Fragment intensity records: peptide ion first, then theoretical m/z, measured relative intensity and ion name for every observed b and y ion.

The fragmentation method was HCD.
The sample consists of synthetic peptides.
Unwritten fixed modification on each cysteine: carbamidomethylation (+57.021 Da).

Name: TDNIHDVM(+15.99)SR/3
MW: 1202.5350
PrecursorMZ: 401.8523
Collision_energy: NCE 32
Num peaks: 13
175.119 18 y1
217.082 20 b2
262.151 17 y2
331.125 5 b3
380.674 100 y6++
409.186 14 y3
437.216 15 y7++
494.237 12 y8++
508.255 30 y4
551.751 26 y9++
623.282 66 y5
760.341 48 y6
873.425 2 y7

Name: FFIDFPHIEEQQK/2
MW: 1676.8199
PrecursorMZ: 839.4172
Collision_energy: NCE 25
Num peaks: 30
147.113 6 y1
275.171 5 y2
295.144 47 b2
403.230 4 y3
408.228 7 b3
456.233 6 y7++
504.759 12 y8++
523.255 31 b4
532.273 8 y4
578.293 18 y9++
635.807 19 y10++
661.315 18 y5
670.324 12 b5
692.349 45 y11++
702.335 1 b11++
765.883 16 y12++
766.364 7 b12++
767.376 2 b6
774.399 10 y6
904.435 5 b7
911.458 13 y7
1008.511 100 y8
1017.519 10 b8
1146.562 7 b9
1155.579 24 y9
1270.606 32 y10
1275.604 7 b10
1383.690 17 y11
1403.663 8 b11
1531.722 6 b12

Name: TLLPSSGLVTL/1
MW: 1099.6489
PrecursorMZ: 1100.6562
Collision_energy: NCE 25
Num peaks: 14
215.139 2 b2
233.150 1 y2
328.223 3 b3
332.218 1 y3
425.276 2 b4
512.308 1 b5
589.356 3 y6
599.340 5 b6
656.361 11 b7
769.445 33 b8
773.440 100 y8
868.514 56 b9
886.524 22 y9
969.562 19 b10

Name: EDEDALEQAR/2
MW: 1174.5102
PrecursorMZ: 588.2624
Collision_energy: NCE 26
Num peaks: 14
175.119 11 y1
245.077 29 b2
246.156 17 y2
374.119 5 b3
374.215 31 y3
489.146 6 b4
503.257 100 y4
560.183 8 b5
616.341 85 y5
673.268 3 b6
687.378 47 y6
802.405 43 y7
931.448 26 y8
1046.475 3 y9

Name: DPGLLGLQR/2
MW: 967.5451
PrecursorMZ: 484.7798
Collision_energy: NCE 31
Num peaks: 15
175.119 8 y1
213.087 26 b2
270.108 57 b3
293.687 1 y5++
303.178 4 y2
383.193 18 b4
416.262 5 y3
427.266 17 y8++
473.283 76 y4
496.277 9 b5
553.298 1 b6
586.367 100 y5
699.451 20 y6
756.473 51 y7
853.525 1 y8

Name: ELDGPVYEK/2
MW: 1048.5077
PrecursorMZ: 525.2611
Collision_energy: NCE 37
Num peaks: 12
147.113 42 y1
243.134 6 b2
276.155 32 y2
318.174 26 y5++
346.684 3 y6++
358.161 1 b3
439.219 100 y3
538.287 20 y4
635.340 27 y5
692.361 43 y6
807.388 36 y7
920.472 2 y8

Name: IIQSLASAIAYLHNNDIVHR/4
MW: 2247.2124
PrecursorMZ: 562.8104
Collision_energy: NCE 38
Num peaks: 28
175.119 47 y1
227.175 32 b2
312.178 29 y2
355.234 15 b3
411.246 38 y3
434.225 3 y7++
442.266 11 b4
451.234 4 y11+++
502.755 100 y8++
524.330 38 y4
555.350 6 b5
559.297 38 y9++
626.387 3 b6
639.357 14 y5
640.828 34 y10++
676.347 85 y11++
732.889 29 y12++
753.400 27 y6
768.408 15 y13++
811.924 24 y14++
847.442 16 y15++
867.443 87 y7
903.984 4 y16++
947.500 5 y17++
1004.502 68 y8
1117.586 24 y9
1280.649 12 y10
1351.687 13 y11

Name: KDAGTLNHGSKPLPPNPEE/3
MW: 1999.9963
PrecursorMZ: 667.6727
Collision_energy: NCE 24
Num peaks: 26
148.060 12 y1
244.129 3 b2
277.103 3 y2
315.166 1 b3
374.156 78 y3
419.214 6 b8++
447.725 2 b9++
491.241 2 b10++
555.289 6 b11++
585.251 3 y5
586.320 2 b6
651.328 3 y12++
660.357 34 b13++
682.304 21 y6
700.362 4 b7
708.883 8 b14++
757.410 3 b15++
814.431 100 b16++
837.421 1 b8
843.926 2 y16++
879.444 6 y17++
894.443 1 b9
936.958 13 y18++
1107.568 1 y10
1164.589 2 y11
1319.707 2 b13

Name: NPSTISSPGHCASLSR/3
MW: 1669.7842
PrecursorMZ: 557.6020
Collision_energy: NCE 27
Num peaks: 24
175.119 2 y1
212.103 18 b2
262.151 1 y2
299.135 3 b3
400.183 2 b4
415.701 10 y7++
444.211 3 y8++
462.267 4 y4
489.736 2 b10++
492.738 72 y9++
533.304 8 y5
536.254 36 y10++
579.770 100 y11++
636.312 47 y12++
686.836 44 y13++
687.331 22 b7
693.335 14 y6
730.352 46 y14++
778.878 5 y15++
830.394 2 y7
887.415 4 y8
984.468 11 y9
1071.500 2 y10
1158.532 4 y11

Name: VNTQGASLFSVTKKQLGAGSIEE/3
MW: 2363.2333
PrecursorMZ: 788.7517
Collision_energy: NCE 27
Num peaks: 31
148.060 18 y1
214.119 54 b2
277.103 9 y2
315.166 19 b3
390.187 3 y3
443.225 4 b4
477.219 1 y4
500.246 1 b5
534.241 1 y5
605.278 3 y6
630.843 3 y12++
662.299 7 y7
680.378 1 y13++
723.894 6 y14++
731.407 1 b14++
771.400 7 b8
775.383 5 y8
797.428 4 y15++
853.970 5 y16++
897.486 18 y17++
903.442 2 y9
933.004 11 y18++
961.515 100 y19++
1025.544 37 y20++
1031.537 4 y10
1076.068 82 y21++
1109.097 4 b22++
1133.090 16 y22++
1260.679 5 y12
1446.780 3 y14
1593.848 2 y15